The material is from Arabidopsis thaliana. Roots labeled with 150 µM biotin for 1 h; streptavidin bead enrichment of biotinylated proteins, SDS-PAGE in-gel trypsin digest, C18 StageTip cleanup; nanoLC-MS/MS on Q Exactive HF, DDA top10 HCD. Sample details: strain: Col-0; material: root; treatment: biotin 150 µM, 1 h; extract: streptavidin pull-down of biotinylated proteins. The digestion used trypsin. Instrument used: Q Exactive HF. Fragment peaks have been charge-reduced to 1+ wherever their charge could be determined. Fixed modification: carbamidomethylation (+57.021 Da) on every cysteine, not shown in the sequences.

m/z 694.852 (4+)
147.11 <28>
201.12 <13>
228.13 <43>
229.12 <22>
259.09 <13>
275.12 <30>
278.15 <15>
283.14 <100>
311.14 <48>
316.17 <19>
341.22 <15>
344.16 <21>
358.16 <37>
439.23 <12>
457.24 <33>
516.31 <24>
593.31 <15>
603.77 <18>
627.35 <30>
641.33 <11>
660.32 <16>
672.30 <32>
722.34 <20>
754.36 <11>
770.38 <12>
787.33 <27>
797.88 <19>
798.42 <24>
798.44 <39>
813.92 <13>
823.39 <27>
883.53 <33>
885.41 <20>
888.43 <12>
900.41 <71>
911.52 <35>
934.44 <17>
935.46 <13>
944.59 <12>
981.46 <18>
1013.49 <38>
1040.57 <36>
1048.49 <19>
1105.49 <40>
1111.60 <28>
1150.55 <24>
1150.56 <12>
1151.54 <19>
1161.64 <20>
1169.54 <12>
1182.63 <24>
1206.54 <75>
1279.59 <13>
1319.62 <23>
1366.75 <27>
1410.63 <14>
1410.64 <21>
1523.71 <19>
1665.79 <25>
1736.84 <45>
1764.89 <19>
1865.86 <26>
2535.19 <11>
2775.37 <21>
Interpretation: LKHHPGQIEAAAIMEHILDGSSYMK [0.99]
Modified residues: none
Elemental formula: C122H194N34O36S2
Bond coverage: 18 of 24
Ions assigned: {"147.11": "y1", "201.12": "int LD-CO", "229.12": "int LD", "275.12": "int HH", "278.15": "y2", "316.17": "int AIM", "516.31": "b4", "627.35": "b12++", "660.32": "y18+++", "672.30": "y6", "754.36": "y21+++", "787.33": "y7", "797.88": "y14++", "798.44": "b7", "813.92": "b15++", "888.43": "y24+++", "900.41": "y8", "911.52": "b8", "981.46": "y18-NH3++", "1013.49": "y9", "1040.57": "b9", "1111.60": "b10", "1150.55": "y10", "1182.63": "b11", "1279.59": "y11", "1366.75": "b13", "1410.64": "y12", "1523.71": "y13", "1665.79": "y15", "1736.84": "y16", "1865.86": "y17", "2535.19": "y23"}